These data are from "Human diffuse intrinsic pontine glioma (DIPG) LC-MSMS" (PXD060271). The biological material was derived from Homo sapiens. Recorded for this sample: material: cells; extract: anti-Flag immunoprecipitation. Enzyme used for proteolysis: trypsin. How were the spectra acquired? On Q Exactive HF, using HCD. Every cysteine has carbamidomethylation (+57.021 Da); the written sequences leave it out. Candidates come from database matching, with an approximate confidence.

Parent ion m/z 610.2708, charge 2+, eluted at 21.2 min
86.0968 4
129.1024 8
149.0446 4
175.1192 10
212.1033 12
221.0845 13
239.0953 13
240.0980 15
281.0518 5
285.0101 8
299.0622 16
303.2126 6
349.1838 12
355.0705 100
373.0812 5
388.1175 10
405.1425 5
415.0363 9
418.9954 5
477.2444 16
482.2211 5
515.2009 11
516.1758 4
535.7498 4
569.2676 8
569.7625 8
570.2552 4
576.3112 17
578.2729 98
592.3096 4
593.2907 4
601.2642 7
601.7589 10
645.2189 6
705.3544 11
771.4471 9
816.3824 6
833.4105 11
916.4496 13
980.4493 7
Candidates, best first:
- QE[Dehydrated]M[Oxidation]QEVQSSR [85%]
Mods: dehydration on E2 and oxidation on M3; Monoisotopic mass: 1218.5299 Da; Precursor mass error: -2.3 ppm; Share of listed intensity explained: 48%; Cleavages seen: 7 of 9; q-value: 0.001; Observed mass: 1218.527 Da; Residues the ladder does not order: Q1-E2
Matched peaks:
86.0968 4 ?
129.1024 8 ?
149.0446 4 ?
175.1192 10 y(1)
212.1033 12 a(2)
221.0845 13 ?
239.0953 13 ?
240.0980 15 b(2)
281.0518 5 ?
285.0101 8 ?
299.0622 16 ?
303.2126 6 ?
349.1838 12 y(3)
355.0705 100 ?
373.0812 5 ?
388.1175 10 ?
405.1425 5 internal M[Oxidation]QE
415.0363 9 ?
418.9954 5 ?
477.2444 16 y(4)
482.2211 5 ?
515.2009 11 ?
516.1758 4 internal E[Dehydrated]M[Oxidation]QE
535.7498 4 ?
569.2676 8 ?
569.7625 8 ?
570.2552 4 ?
576.3112 17 y(5)
578.2729 98 precursor-CH4SO++
592.3096 4 ?
593.2907 4 ?
601.2642 7 precursor-H2O++
601.7589 10 precursor-NH3++
645.2189 6 ?
705.3544 11 y(6)
771.4471 9 ?
816.3824 6 y(7)-NH3
833.4105 11 y(7)
916.4496 13 y(8)-CH4SO
980.4493 7 y(8)